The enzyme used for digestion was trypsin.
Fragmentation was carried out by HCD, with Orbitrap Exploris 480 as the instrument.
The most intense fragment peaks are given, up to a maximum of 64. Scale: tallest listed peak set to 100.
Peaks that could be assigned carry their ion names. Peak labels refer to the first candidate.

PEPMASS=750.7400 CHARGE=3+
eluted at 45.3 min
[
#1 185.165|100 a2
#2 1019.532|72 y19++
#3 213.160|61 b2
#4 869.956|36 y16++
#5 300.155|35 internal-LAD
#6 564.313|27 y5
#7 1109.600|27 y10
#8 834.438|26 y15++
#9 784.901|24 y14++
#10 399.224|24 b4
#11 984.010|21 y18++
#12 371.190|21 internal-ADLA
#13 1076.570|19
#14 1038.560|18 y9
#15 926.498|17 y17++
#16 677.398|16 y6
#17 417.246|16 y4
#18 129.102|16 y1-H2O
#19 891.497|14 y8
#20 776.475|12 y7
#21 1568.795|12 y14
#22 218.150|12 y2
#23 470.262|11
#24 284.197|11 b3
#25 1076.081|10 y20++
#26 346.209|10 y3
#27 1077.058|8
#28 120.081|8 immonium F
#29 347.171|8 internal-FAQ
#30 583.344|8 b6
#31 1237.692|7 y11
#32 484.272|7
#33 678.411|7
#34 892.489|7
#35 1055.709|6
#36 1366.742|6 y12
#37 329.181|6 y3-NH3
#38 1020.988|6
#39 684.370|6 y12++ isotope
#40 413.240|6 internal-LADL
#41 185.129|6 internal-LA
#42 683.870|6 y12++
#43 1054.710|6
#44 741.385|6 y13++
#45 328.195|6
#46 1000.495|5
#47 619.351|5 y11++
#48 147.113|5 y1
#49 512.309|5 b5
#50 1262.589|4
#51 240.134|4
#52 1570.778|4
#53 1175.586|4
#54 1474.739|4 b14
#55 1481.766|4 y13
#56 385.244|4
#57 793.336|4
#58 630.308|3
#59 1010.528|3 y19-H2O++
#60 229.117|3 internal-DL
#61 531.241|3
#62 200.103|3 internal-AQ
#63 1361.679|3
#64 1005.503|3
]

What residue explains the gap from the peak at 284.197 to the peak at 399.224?
Here the gap is 115.027, a match for aspartate (D) with its residue mass of 115.027.

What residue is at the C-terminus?
The residue is lysine (K).

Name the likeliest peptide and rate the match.
VLADLAVSDEKAFDVIFAQAK (99%)